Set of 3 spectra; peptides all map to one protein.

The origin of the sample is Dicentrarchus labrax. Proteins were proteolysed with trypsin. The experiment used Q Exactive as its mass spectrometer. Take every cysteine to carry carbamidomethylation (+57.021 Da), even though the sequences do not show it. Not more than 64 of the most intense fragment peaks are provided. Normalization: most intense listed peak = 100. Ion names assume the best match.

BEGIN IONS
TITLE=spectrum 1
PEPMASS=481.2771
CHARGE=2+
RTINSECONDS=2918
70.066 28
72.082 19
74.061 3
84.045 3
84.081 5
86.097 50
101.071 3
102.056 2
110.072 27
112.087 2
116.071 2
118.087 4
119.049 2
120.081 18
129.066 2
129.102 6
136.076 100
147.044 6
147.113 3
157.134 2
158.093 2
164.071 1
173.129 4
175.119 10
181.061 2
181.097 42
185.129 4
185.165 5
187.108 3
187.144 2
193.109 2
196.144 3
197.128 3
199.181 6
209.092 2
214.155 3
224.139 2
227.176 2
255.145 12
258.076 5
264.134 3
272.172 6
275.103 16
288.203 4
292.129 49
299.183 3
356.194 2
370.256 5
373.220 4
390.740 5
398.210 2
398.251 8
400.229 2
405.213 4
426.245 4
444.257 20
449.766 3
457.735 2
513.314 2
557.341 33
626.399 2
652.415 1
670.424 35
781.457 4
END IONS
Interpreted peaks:
- 175.119: y1
- 272.172: y2
- 373.220: y3
- 444.257: y4
- 557.341: y5
- 670.424: y6
- 292.129: b2
- 405.213: b3
- 158.093: y1-NH3
- 255.145: y2-NH3
- 356.194: y3-NH3
- 426.245: y4-H2O
- 652.415: y6-H2O
- 781.457: y7-NH3
- 390.740: y7-H2O²⁺
- 275.103: b2-NH3
- 264.134: a2
- 157.134: internal IA-CO
- 185.129: internal IA
- 199.181: internal II-CO
- 227.176: internal II
- 70.066: imm(P)
- 74.061: imm(T)
- 84.045: imm(Q-NH3)
- 86.097: imm(L/I)
- 101.071: imm(Q)
- 112.087: imm(R-NH3)
- 136.076: imm(Y)
Assignment: YQIIATPR - 99%

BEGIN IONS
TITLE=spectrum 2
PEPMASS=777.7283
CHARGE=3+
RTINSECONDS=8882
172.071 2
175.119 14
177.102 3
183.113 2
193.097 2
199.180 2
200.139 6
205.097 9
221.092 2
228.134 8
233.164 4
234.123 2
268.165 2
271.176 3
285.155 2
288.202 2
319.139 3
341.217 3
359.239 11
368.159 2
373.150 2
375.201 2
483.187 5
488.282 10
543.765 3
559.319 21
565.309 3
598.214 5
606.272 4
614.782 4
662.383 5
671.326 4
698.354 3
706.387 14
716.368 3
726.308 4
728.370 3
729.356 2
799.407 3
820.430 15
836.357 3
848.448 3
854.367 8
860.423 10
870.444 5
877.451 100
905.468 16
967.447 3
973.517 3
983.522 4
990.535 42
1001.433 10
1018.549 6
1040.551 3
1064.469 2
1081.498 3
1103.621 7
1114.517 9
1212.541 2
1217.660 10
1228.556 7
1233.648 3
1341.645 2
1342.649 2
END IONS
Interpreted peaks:
- 175.119: y1
- 288.202: y2
- 359.239: y3
- 488.282: y4
- 559.319: y5
- 706.387: y6
- 820.430: y7
- 877.451: y8
- 990.535: y9
- 1103.621: y10
- 1217.660: y11
- 205.097: b2
- 368.159: b3
- 483.187: b4
- 598.214: b5
- 726.308: b6
- 854.367: b7
- 1001.433: b8
- 1114.517: b9
- 1228.556: b10
- 614.782: b10²⁺
- 1341.645: b11
- 671.326: b11²⁺
- 271.176: y2-NH3
- 860.423: y8-NH3
- 973.517: y9-NH3
- 836.357: b7-H2O
- 606.272: b10-NH3²⁺
- 177.102: a2
- 172.071: internal GN
- 193.097: internal GY-CO
- 200.139: internal LN-CO
- 221.092: internal GY
- 228.134: internal LN
- 285.155: internal LGN
- 319.139: internal GNF
- 341.217: internal LNL
- 375.201: internal FLN
- 1342.649: b11+i
Assignment: FGYDDKQFLNLLGNFAEALR - 99%
Probably co-isolated: QLTEMLPGILSQLGADSLSSLR (3+), giving y6 662.383, b6 716.368, y8 848.448, y9 905.468, b9 983.522, y10 1018.549, y12 1233.648

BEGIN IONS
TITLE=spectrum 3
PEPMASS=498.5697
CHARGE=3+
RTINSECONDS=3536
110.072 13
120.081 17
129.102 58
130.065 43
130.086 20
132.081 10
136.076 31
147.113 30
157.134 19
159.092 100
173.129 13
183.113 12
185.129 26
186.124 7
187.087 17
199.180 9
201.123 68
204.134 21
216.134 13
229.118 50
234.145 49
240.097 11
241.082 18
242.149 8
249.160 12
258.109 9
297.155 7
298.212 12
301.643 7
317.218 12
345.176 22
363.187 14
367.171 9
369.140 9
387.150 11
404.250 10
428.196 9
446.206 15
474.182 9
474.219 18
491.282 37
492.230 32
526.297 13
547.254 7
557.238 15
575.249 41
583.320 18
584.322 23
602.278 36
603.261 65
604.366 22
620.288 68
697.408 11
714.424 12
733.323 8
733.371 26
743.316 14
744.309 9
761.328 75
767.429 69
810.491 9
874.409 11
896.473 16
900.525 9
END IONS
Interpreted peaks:
- 147.113: y1
- 234.145: y2
- 363.187: y3
- 492.230: y4
- 620.288: y5
- 733.371: y6
- 186.124: b2
- 446.206: b4
- 575.249: b5
- 761.328: b6
- 874.409: b7
- 129.102: y1-H2O
- 130.086: y1-NH3
- 216.134: y2-H2O
- 345.176: y3-H2O
- 474.219: y4-H2O
- 602.278: y5-H2O
- 603.261: y5-NH3
- 301.643: y5-H2O²⁺
- 428.196: b4-H2O
- 557.238: b5-H2O
- 743.316: b6-H2O
- 744.309: b6-NH3
- 547.254: a5
- 240.097: internal QE-H2O
- 242.149: internal IQ
- 258.109: internal QE
- 369.140: internal QEE-H2O
- 387.150: internal QEE
- 474.182: internal QEES
- 159.092: imm(W)
Assignment: KGMEEWIQEESK - 99%
Probably co-isolated: VEYLSSLGK (2+), giving y2 204.134, b2 229.118, y3 317.218, y4 404.250, y5 491.282, y6 604.366, y7 767.429, y8 896.473

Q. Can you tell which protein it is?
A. Cytochrome P450 2G1 (LOC127363091, A0A8C4ENN1).

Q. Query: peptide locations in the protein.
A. KGMEEWIQEESK (138-149), FGYDDKQFLNLLGNFAEALR (189-208), YQIIATPR (485-492).

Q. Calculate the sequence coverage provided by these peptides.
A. 40 of its 492 residues (8%).